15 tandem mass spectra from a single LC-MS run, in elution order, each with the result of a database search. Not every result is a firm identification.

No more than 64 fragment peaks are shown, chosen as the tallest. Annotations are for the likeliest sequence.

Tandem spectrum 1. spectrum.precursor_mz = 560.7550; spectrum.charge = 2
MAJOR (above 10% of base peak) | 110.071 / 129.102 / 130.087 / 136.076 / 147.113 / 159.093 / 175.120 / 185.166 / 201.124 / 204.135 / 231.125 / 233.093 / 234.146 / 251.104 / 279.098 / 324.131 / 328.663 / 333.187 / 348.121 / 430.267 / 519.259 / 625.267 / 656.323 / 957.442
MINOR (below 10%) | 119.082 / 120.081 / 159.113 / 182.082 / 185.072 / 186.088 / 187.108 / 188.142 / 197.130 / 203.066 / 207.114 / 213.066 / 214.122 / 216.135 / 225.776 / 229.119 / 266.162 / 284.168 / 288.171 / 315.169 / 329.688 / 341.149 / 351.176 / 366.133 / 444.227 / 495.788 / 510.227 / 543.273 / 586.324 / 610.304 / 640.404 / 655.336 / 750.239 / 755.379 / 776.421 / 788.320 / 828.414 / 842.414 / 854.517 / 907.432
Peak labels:
immonium H 110.071
y1-H2O+ 129.102
y1-NH3+ 130.087
immonium Y 136.076
y1+ 147.113
immonium W 159.093
int SV-CO 159.113
int SV 187.108
int DS 203.066
a2+ 251.104
b2+ 279.098
int HGQ[Deamidated] 324.131
y5++ 328.663
y2+ 333.187
b3-H2O+ 348.121
b3+ 366.133
y3-H2O+ 444.227
y4+ 519.259
y5+ 656.323
y6+ 755.379
b7+ 788.320
y7+ 842.414
y8+ 957.442
Shortlist:
#1 YDSVHGQ[Deamidated]WK (95%)
Mass error: -2.7 ppm
Bonds covered: 7 of 8
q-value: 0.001

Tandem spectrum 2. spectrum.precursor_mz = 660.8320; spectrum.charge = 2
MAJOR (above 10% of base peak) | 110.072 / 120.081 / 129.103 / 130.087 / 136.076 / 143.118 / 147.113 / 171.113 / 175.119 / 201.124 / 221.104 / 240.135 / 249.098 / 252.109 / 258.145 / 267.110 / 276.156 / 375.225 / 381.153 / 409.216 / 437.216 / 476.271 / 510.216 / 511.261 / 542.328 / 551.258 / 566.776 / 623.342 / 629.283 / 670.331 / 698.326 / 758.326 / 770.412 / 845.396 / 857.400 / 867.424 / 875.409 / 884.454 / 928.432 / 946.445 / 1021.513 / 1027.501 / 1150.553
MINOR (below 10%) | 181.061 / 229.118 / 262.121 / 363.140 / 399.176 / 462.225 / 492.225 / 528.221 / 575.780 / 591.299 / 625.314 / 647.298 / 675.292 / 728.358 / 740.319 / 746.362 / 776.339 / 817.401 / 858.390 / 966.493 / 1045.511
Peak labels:
immonium H 110.072
immonium F 120.081
y1-H2O+ 129.103
y1-NH3+ 130.087
a2+ 143.118
y1+ 147.113
b2+ 171.113
int TV 201.124
int VQ[Deamidated] 229.118
int HN 252.109
y2-H2O+ 258.145
int NF 262.121
int Q[Deamidated]H 267.110
y2+ 276.156
y3+ 375.225
int Q[Deamidated]HN 381.153
int HNF 399.176
b4+ 437.216
y4+ 476.271
y8++ 511.261
int Q[Deamidated]HNF 528.221
b5+ 551.258
y9-H2O++ 566.776
y9++ 575.780
y5+ 623.342
y10++ 625.314
a6+ 670.331
b6+ 698.326
y6+ 770.412
a7+ 817.401
b7+ 845.396
y7-NH3+ 867.424
y7+ 884.454
b8-H2O+ 928.432
b8+ 946.445
y8+ 1021.513
b9-H2O+ 1027.501
b9+ 1045.511
y9+ 1150.553
Shortlist:
#1 AVQ[Deamidated]HNFFTVEK (99%)
Mass error: -1.2 ppm
Bonds covered: 10 of 10
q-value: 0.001

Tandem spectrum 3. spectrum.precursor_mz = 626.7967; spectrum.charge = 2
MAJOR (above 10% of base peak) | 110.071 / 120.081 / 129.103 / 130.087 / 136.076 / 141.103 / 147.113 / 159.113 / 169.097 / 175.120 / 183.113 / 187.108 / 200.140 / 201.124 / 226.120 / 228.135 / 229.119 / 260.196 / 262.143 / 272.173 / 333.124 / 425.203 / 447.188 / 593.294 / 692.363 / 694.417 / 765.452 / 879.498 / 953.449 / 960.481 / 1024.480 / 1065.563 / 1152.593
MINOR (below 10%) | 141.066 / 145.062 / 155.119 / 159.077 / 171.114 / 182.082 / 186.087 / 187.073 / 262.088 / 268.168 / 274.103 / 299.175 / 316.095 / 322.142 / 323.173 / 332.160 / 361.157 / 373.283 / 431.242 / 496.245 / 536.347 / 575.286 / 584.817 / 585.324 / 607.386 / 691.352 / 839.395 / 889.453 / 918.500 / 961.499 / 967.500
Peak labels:
y1-H2O+ 129.103
y1-NH3+ 130.087
immonium Y 136.076
int PA-CO 141.103
y1+ 147.113
int PA 169.097
int AN 186.087
a2+ 201.124
b2+ 229.119
int NM[Oxidation] 262.088
y2+ 262.143
int VPA 268.168
int IAN 299.175
int PAY 332.160
int ANM[Oxidation] 333.124
int NM[Oxidation]V 361.157
y3+ 425.203
int PAYD 447.188
y4+ 496.245
y5-H2O+ 575.286
y5+ 593.294
y6+ 692.363
y7+ 839.395
y8+ 953.449
y9-CH4SO+ 960.481
y9+ 1024.480
Shortlist:
#1 N[Deamidated]IANM[Oxidation]VPAYDK (95%)
Mass error: -1.3 ppm
Bonds covered: 9 of 10
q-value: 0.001

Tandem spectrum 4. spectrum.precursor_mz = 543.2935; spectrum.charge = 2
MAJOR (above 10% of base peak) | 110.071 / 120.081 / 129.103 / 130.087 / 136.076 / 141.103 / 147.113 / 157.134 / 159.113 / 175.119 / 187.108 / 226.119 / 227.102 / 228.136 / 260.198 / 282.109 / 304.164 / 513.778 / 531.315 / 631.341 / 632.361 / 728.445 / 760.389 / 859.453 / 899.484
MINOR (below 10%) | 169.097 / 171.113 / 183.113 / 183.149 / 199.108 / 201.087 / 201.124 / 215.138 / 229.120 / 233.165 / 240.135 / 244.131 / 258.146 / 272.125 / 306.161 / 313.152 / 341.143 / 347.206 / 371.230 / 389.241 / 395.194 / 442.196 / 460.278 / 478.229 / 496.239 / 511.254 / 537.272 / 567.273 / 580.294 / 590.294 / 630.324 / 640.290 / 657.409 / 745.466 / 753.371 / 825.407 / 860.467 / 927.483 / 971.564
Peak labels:
y1-H2O+ 129.103
y1-NH3+ 130.087
y1+ 147.113
a2+ 159.113
b2-H2O+ 169.097
b2+ 187.108
int AE 201.087
int LT 215.138
b3-H2O+ 226.119
b3+ 244.131
y2+ 260.198
int AAE 272.125
a4+ 313.152
b4+ 341.143
y3-H2O+ 371.230
y3+ 389.241
y4+ 460.278
y5+ 531.315
b6-H2O+ 537.272
y6+ 632.361
y9+ 899.484
Shortlist:
#1 SVGD[Dehydrated]LTAAELK (80%)

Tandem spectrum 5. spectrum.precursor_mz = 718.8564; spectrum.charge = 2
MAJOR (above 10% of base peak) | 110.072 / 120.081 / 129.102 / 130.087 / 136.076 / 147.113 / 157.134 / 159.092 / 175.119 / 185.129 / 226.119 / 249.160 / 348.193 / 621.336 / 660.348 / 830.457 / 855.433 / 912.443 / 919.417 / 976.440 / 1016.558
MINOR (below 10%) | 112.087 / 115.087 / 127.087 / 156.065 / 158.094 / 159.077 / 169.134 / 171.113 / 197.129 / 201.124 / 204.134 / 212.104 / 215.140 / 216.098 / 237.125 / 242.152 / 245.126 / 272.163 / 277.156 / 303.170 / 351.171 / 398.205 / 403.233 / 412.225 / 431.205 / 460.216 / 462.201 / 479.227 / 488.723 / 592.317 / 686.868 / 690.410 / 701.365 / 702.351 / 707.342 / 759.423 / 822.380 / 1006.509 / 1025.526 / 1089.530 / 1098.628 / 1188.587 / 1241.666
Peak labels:
y1-H2O+ 129.102
y1-NH3+ 130.087
immonium Y 136.076
y1+ 147.113
a2+ 157.134
b2+ 185.129
y2+ 204.134
b3+ 348.193
y3+ 351.171
y8++ 460.216
y4-NH3+ 462.201
y4+ 479.227
y9++ 488.723
y5+ 592.317
y6+ 707.342
y7+ 822.380
y9-CH4SO+ 912.443
y8+ 919.417
y9+ 976.440
y10-CH4SO+ 1025.526
y10+ 1089.530
y11-CH4SO+ 1188.587
Shortlist:
#1 AIYLGPDDIQM[Oxidation]GK (99%)
Mass error: -2.4 ppm
Bonds covered: 11 of 12
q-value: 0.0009

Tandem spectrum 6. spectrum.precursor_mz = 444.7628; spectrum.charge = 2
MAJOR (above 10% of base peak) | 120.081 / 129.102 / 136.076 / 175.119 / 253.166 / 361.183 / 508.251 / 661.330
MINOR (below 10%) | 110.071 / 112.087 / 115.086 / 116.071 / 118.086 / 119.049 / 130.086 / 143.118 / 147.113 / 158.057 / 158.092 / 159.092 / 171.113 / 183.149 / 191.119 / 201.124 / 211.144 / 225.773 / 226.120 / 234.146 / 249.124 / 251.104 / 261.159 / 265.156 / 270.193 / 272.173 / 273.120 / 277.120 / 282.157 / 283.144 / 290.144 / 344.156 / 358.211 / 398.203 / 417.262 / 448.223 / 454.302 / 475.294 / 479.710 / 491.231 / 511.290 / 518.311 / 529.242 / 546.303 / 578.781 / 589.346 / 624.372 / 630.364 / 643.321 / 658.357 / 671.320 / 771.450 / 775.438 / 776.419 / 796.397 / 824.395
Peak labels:
y1+ 118.086
immonium F 120.081
a2+ 143.118
b2+ 171.113
y2+ 265.156
int PLF 358.211
int GDKP 398.203
y4+ 475.294
b5+ 511.290
b6+ 624.372
b7+ 771.450
y7+ 775.438
Shortlist:
#1 LGDKPLFV (75%)

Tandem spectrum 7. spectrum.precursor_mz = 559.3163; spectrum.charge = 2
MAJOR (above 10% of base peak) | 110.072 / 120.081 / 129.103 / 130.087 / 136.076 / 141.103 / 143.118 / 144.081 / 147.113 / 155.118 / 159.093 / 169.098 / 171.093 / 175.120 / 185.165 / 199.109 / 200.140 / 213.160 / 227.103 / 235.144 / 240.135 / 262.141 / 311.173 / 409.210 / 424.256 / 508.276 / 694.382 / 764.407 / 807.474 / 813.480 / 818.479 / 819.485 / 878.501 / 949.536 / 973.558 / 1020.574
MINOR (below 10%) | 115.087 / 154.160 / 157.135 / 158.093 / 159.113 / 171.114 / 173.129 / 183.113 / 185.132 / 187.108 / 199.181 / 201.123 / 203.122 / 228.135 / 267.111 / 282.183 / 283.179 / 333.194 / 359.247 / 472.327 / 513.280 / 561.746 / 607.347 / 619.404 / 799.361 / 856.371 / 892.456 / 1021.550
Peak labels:
immonium F 120.081
y1-H2O+ 129.103
y1-NH3+ 130.087
a2+ 141.103
y1+ 147.113
b2+ 169.098
b3+ 240.135
y2+ 262.141
a4+ 283.179
b4+ 311.173
y3+ 409.210
b5+ 424.256
y4+ 508.276
y5+ 607.347
y6+ 694.382
y8+ 878.501
y9+ 949.536
y10+ 1020.574
Shortlist:
#1 PAAALSVVFDK (99%)
Mass error: +0.1 ppm
Bonds covered: 10 of 10
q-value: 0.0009

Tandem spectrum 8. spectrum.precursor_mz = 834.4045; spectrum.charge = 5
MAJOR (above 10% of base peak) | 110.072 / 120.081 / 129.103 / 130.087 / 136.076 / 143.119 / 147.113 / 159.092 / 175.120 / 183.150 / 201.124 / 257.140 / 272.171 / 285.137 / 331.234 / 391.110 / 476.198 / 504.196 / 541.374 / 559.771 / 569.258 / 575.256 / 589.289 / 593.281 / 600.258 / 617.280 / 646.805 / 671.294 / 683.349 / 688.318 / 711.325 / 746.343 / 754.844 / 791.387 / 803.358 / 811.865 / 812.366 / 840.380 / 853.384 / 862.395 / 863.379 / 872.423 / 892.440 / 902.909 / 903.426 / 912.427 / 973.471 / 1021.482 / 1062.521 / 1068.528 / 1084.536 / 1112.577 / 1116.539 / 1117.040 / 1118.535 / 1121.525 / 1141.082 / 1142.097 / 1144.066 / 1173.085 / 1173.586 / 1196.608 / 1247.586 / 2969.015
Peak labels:
immonium H 110.072
immonium F 120.081
y1-H2O+ 129.103
y1-NH3+ 130.087
immonium Y 136.076
y1+ 147.113
a2+ 257.140
b2+ 285.137
b17+++ 575.256
b12++ 589.289
b13++ 646.805
b14++ 711.325
b15++ 754.844
b16-NH3++ 803.358
b16++ 811.865
b16++ 13C 812.366
b17-H2O++ 853.384
b17++ 862.395
y14++ 872.423
b18-H2O++ 902.909
b18-NH3++ 903.426
b10+ 1021.482
y19-CH4SO++ 1084.536
y9+ 1112.577
y19++ 1116.539
y19++ 13C 1117.040
y20-CH4SO++ 1141.082
y20++ 1173.085
y20++ 13C 1173.586
Shortlist:
#1 HFVGDGGTLHGVDESNTVISSNSLFSIHM[Oxidation]PAYYDSLRK picked at isotope +1 (85%)
Bonds covered: 13 of 37
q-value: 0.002

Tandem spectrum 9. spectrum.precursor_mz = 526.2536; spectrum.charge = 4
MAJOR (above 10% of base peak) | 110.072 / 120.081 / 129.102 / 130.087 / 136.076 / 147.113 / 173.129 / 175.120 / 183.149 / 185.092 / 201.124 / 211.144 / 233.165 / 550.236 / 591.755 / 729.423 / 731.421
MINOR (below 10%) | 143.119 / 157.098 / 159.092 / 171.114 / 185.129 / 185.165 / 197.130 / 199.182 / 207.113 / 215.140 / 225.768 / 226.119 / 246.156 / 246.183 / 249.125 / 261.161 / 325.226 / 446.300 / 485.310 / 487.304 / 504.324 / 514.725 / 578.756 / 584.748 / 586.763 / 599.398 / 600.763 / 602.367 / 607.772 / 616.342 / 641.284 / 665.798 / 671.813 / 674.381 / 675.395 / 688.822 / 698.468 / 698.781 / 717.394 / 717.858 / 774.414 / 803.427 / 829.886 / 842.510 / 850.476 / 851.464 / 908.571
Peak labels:
immonium F 120.081
y1-H2O+ 129.102
y1-NH3+ 130.087
y1+ 147.113
y3++ 173.129
y4-NH3++ 215.140
a2+ 233.165
y2+ 246.183
b2+ 261.161
y4+ 446.300
y11++ 578.756
y13++ 671.813
y7+ 674.381
y8+ 803.427
Shortlist:
#1 FLSPSEVSVDTVEGGNTVVK plus a calcium ion in place of two protons (+37.947 Da), site not determined (40%)

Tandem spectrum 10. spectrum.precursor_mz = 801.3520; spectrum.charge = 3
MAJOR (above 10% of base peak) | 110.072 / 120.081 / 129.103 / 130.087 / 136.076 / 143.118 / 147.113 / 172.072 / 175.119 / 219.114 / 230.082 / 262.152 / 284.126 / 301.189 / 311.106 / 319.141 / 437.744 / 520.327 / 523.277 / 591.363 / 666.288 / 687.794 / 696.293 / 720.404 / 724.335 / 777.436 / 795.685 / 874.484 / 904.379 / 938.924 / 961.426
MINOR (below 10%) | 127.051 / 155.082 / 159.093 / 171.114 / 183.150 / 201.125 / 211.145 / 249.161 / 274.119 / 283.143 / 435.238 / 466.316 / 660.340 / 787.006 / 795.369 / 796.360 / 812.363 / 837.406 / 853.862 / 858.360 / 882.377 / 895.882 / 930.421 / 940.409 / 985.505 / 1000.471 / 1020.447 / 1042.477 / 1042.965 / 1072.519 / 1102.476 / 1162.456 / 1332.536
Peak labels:
immonium H 110.072
immonium F 120.081
immonium Y 136.076
immonium W 159.093
b2+ 172.072
y1+ 175.119
int PGQ 283.143
b3+ 319.141
y4+ 523.277
precursor-NH3+++ 795.685
y6+ 837.406
y13++ 853.862
y14-NH3++ 895.882
y14++ 904.379
y7+ 1000.471
y16++ 1042.477
Shortlist:
#1 GNFYLTWEPGQAYWQPHNR with a potassium ion in place of a proton (+37.956 Da); the site is not settled (40%)

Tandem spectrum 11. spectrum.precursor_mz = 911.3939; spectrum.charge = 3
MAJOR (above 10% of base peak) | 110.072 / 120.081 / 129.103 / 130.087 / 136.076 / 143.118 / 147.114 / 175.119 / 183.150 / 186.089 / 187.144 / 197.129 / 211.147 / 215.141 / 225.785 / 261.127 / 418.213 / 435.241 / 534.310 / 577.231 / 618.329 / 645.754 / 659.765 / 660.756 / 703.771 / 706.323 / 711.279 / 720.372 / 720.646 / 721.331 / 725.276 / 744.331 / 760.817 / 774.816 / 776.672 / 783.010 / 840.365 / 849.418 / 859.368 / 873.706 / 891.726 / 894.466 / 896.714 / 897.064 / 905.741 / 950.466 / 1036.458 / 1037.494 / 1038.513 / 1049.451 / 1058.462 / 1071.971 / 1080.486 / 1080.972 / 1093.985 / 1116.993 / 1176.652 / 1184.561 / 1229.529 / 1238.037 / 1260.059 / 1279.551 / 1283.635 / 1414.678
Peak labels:
immonium H 110.072
immonium F 120.081
immonium Y 136.076
y1+ 175.119
a2+ 187.144
b2-H2O+ 197.129
b2+ 215.141
int PY 261.127
y3-NH3+ 418.213
y3+ 435.241
y4+ 534.310
b12++ 659.765
y6+ 720.372
b13++ 725.276
b14++ 774.816
y7+ 849.418
y23+++ 873.706
precursor-NH3+++ 905.741
y8+ 950.466
y9+ 1037.494
y18-NH3++ 1071.971
y18++ 1080.486
y10+ 1184.561
b23++ 1279.551
y11+ 1283.635
y12+ 1414.678
Shortlist:
#1 ITGDDAPGETWHMVFSTEGEVPYR, carrying a potassium ion in place of a proton (+37.956 Da) at an undetermined site (90%)

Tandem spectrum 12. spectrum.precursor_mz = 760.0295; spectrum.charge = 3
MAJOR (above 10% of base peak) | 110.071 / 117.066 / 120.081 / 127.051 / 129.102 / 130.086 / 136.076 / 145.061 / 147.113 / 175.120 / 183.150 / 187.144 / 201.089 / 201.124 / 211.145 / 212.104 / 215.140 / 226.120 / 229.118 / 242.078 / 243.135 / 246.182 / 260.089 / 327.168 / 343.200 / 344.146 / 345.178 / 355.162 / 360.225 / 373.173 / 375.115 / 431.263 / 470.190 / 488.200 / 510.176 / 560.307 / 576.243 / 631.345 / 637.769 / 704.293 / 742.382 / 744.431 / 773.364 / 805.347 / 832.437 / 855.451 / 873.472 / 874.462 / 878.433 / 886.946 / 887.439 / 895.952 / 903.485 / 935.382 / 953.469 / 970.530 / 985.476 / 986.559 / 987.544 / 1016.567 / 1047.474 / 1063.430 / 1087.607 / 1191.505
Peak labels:
a2+ 117.066
b2-H2O+ 127.051
y1-H2O+ 129.102
y1-NH3+ 130.086
b2+ 145.061
y1+ 147.113
int TL-CO 187.144
int AE 201.089
int DI-CO 201.124
int TL 215.140
int PQ 226.120
int DI 229.118
b3-H2O+ 242.078
int LE 243.135
y2+ 246.182
b3+ 260.089
y3-NH3+ 343.200
int DID 344.146
a4+ 345.178
b4-H2O+ 355.162
y3+ 360.225
b4+ 373.173
y4+ 431.263
b5-H2O+ 470.190
b5+ 488.200
y5+ 560.307
int PQE[Cation:Na]AQ 576.243
y6+ 631.345
y7+ 744.431
y8-H2O+ 855.451
y8+ 873.472
y16-H2O++ 886.946
y16-NH3++ 887.439
y16++ 895.952
b9+ 935.382
y17++ 953.469
y9+ 986.559
b10+ 1063.430
y10+ 1087.607
b11+ 1191.505
Shortlist:
#1 GSDIDPQEAQQTLELAEANVK plus a sodium ion in place of a proton (+21.982 Da), site not determined (90%)

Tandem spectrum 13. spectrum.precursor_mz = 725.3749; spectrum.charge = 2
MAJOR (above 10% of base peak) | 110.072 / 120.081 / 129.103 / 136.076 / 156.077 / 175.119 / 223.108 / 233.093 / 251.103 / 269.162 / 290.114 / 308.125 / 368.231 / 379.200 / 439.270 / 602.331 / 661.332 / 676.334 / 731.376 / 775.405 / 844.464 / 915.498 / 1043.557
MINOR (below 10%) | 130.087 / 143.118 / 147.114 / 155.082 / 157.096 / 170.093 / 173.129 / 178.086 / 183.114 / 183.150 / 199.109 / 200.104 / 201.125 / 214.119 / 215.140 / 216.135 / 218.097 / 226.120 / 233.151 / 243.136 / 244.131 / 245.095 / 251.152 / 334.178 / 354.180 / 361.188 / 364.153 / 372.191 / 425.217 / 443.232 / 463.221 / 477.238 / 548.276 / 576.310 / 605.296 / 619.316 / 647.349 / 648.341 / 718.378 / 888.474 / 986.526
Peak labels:
immonium H 110.072
int GV-CO 129.103
immonium Y 136.076
y1+ 156.077
int GV 157.096
int GAA 200.104
int GVG 214.119
int IE-CO 215.140
a2+ 223.108
int SGV-H2O 226.120
b2-H2O+ 233.093
int IE 243.136
int SGV 244.131
b2+ 251.103
y2-H2O+ 251.152
y2+ 269.162
b3-H2O+ 290.114
b3+ 308.125
int YAV 334.178
int EYA 364.153
y3+ 368.231
y4+ 439.270
int EYAV 463.221
int AIEY 477.238
y5+ 602.331
y6+ 731.376
y7+ 844.464
y8+ 915.498
y9+ 986.526
y10+ 1043.557
Shortlist:
#1 YSGVGAAIEYAVLH (99%)
Mass error: +3.6 ppm
Bonds covered: 12 of 13
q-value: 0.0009

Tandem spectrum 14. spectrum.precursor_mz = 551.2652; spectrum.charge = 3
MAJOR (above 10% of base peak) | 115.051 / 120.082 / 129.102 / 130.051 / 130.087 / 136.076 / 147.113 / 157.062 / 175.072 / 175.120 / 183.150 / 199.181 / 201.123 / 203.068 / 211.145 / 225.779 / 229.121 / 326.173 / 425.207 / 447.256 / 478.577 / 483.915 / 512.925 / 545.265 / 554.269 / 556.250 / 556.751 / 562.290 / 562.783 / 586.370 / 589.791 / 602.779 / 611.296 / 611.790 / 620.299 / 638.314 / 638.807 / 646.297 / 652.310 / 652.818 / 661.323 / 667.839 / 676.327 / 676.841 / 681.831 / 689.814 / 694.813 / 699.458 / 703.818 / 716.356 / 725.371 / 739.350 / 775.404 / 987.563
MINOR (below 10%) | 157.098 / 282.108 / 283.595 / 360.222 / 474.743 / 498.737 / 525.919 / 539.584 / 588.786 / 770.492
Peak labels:
int GG 115.051
y1-H2O+ 129.102
y1-NH3+ 130.087
y1+ 147.113
int GV 157.098
a2+ 175.072
int PL-CO 183.150
b2+ 203.068
int PL 211.145
b3-H2O+ 282.108
y4+ 360.222
y5+ 447.256
y14+++ 483.915
y15+++ 512.925
precursor-H2O+++ 545.265
y6+ 562.290
y12-H2O++ 611.296
y12-NH3++ 611.790
y12++ 620.299
y13-H2O++ 667.839
y7+ 676.327
y13++ 676.841
y14-H2O++ 716.356
y14++ 725.371
y8+ 775.404
y10+ 987.563
Shortlist:
#1 DSPLDVIVVNDSGGVK and a calcium ion in place of two protons (+37.947 Da), position not fixed by the fragments (90%)

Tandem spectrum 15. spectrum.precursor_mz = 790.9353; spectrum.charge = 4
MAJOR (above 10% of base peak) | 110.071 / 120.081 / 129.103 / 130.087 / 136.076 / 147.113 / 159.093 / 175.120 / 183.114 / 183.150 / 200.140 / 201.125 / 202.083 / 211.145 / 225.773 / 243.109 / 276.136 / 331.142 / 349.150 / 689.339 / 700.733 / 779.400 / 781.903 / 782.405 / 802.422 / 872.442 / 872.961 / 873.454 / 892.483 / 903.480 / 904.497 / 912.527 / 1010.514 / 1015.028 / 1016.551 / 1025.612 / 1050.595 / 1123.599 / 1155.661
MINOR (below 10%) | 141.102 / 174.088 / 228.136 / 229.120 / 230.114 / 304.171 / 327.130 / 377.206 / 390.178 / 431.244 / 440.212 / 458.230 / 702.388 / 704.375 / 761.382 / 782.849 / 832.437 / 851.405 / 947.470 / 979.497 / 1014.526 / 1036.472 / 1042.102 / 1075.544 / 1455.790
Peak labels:
immonium H 110.071
immonium F 120.081
y1-H2O+ 129.103
y1-NH3+ 130.087
y1+ 147.113
a2+ 174.088
b2+ 202.083
b3-H2O+ 331.142
b3+ 349.150
y3+ 377.206
int FQN 390.178
int PPVH 431.244
y19+++ 700.733
y6+ 704.375
b7+ 851.405
b16-H2O++ 872.961
b16-NH3++ 873.454
y8+ 947.470
y19++ 1050.595
y9+ 1075.544
y21++ 1155.661
y13+ 1455.790
Shortlist:
#1 NSFFQNIPIPPVHTLGPLIKQDEVVTEK (90%)
Mass error: +4.8 ppm
Bonds covered: 10 of 27
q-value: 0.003

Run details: Digest: trypsin. The data were collected using HCD fragmentation.